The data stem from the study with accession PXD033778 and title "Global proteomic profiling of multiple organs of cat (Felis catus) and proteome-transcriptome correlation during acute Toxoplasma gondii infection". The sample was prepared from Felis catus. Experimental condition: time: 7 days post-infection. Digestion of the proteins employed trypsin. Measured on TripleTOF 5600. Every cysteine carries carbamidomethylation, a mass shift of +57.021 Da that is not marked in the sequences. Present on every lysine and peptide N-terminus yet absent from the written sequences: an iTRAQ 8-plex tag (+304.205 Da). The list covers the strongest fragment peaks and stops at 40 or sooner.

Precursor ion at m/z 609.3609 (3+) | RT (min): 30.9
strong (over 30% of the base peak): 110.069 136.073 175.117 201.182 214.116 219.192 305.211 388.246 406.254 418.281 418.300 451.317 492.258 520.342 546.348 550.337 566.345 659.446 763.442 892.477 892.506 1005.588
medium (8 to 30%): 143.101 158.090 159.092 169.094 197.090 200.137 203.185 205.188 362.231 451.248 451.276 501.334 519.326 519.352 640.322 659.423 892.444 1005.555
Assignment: IQLINNM(ox)LDK
Confidence: 0.98
Elemental formula: C66[13C]14H140N20[15N]2O23S
Calculated monoisotopic mass: 1825.0593 Da
Explained intensity: 19%
Backbone bonds with an ion: 5 of 9
Observed mass: 1825.061 Da
Order taken from the database: I4-L8
Assignments:
- y1, 451.317
- b1, 418.300
- cleaved tag, 305.211
- b2, 546.348
- b3, 659.446
- y2, 566.345